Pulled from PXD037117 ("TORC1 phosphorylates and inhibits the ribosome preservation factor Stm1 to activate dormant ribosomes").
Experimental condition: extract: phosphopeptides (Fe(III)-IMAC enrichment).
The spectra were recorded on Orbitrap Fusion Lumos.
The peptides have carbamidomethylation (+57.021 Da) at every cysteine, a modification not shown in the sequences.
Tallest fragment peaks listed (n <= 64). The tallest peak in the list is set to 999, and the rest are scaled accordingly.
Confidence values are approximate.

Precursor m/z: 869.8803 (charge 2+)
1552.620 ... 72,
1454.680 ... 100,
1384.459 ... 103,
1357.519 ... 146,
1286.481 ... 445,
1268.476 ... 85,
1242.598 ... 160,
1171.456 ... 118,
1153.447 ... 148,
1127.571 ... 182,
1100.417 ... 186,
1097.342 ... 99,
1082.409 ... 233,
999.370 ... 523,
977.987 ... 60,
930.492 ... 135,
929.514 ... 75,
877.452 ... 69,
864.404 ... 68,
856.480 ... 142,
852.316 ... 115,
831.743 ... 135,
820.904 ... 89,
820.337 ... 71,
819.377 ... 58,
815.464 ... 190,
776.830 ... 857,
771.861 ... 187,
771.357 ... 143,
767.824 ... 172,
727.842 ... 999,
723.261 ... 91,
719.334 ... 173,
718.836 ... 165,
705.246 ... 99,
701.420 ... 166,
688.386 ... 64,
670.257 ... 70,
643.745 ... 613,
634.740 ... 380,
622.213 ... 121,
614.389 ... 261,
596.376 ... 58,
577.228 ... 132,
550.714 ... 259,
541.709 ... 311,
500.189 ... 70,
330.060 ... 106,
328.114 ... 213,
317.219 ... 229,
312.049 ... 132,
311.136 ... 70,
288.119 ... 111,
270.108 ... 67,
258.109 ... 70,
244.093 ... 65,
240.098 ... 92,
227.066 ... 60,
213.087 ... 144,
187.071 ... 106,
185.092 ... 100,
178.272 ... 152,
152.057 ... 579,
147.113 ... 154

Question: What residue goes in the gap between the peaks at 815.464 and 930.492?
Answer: The gap is 115.028, which matches aspartate (D), residue mass 115.027.

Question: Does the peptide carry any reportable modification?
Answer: Yes, record phosphorylation on S6.

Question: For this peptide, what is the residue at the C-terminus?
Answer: Residue: lysine (K).

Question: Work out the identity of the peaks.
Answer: 147.113 -> y1, 317.219 -> y3, 328.114 -> int. PDD, 596.376 -> y6-H2O, 614.389 -> y6, 701.420 -> y7, 727.842 -> y14-H3PO4++, 767.824 -> y14-H2O++, 771.357 -> y15-H3PO4++, 771.861 -> y15-H3PO4++ isotope, 776.830 -> y14++, 815.464 -> y8, 930.492 -> y9, 1127.571 -> y11-H3PO4, 1242.598 -> y12-H3PO4, 1454.680 -> y14-H3PO4

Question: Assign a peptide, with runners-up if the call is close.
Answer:
1) VSPDDS(ph)QDNSPSLGIK (very strong, 99%)

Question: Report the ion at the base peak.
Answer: You are looking at y14-H3PO4++ at m/z 727.842, which corresponds to the last 14 residues (PDDSQDNSPSLGIK), charge 2+ after loss of phosphoric acid.

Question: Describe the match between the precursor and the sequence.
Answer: The calculated value is m/z 869.8802, and the resulting error is +0.1 ppm.